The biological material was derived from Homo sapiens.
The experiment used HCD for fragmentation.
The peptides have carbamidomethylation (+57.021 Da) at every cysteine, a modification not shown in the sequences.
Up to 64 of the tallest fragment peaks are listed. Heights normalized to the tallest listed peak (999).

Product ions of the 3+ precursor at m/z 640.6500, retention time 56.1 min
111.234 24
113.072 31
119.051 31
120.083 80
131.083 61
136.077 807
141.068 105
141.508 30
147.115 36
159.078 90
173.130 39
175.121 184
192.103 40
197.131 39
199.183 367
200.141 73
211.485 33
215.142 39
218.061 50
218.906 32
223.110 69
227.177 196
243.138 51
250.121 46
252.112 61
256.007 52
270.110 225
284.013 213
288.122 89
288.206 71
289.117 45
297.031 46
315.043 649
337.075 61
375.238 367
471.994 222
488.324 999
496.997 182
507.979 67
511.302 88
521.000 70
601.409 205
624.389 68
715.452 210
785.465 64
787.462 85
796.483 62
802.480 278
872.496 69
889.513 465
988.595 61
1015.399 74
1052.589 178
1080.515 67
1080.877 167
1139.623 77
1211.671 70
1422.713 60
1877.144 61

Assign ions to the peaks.
175.121 y1 +R; 288.206 y2 +I; 375.238 y3 +S; 488.324 y4 +L; 601.409 y5 +I; 715.452 y6 +N; 802.480 y7 +S; 889.513 y8 +S; 1052.589 y9 +Y; 1139.623 y10 +S; 785.465 y7-NH3; 872.496 y8-NH3; 199.183 internal-IL-CO; 215.142 internal-EI-CO; 227.177 internal-IL; 243.138 internal-EI; 289.117 internal-SSN; 136.077 imm Y

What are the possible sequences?
TEICNYSYSSNILSIR
Certainty: 95%

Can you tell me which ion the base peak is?
That peak, m/z 488.324, is y4: the last 4 residues (LSIR), charge 1+.

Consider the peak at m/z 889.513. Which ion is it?
m/z 889.513 corresponds to y8, i.e. the last 8 residues (SSNILSIR), charge 1+.

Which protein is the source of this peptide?
WD repeat domain phosphoinositide-interacting protein 1 (WIPI1, Q5MNZ9), residues 92 to 107.